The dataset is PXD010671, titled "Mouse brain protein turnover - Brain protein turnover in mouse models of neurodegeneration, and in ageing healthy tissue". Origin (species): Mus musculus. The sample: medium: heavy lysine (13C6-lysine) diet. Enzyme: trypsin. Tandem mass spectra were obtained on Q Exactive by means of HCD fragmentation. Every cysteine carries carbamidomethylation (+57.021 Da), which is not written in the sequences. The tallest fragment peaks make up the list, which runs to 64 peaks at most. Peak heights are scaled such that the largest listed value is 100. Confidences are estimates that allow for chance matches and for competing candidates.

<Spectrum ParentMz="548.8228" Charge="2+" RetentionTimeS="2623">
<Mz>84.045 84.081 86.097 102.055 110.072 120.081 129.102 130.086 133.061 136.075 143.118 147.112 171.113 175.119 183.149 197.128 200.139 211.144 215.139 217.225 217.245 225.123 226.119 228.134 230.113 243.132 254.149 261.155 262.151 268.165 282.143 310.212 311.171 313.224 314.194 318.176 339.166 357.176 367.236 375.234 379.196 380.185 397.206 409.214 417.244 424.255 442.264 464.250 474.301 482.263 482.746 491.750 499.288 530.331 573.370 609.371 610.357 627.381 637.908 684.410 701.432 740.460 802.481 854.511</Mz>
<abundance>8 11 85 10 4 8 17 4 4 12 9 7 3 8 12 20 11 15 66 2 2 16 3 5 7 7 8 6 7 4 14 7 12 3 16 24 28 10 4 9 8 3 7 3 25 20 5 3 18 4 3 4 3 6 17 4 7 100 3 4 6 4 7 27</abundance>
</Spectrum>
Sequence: ELGGIPIVGNK - 0.99
PTMs: none; Mass error: +2.0 ppm; Intensity explained: 70%; Cleavages seen: 8 of 10; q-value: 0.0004; Organism: Mus musculus
Assignments:
imm(E-H2O): 84.045
imm(K-NH3): 84.081
imm(L/I): 86.097
a1: 102.055
y1-H2O: 129.102
y1-NH3: 130.086
int. LG-CO: 143.118
y1: 147.112
int. LG: 171.113
int. IP-CO: 183.149
int. IP: 211.144
a2: 215.139
b2-H2O: 225.123
int. LGG: 228.134
b2: 243.132
y2: 261.155
int. GIP: 268.165
b3-H2O: 282.143
int. PIV: 310.212
y6²⁺: 314.194
y3: 318.176
b4-H2O: 339.166
b4: 357.176
int. PIVG: 367.236
y4: 417.244
y5: 530.331
y6-NH3: 610.357
y6: 627.381
y7: 740.460
y9: 854.511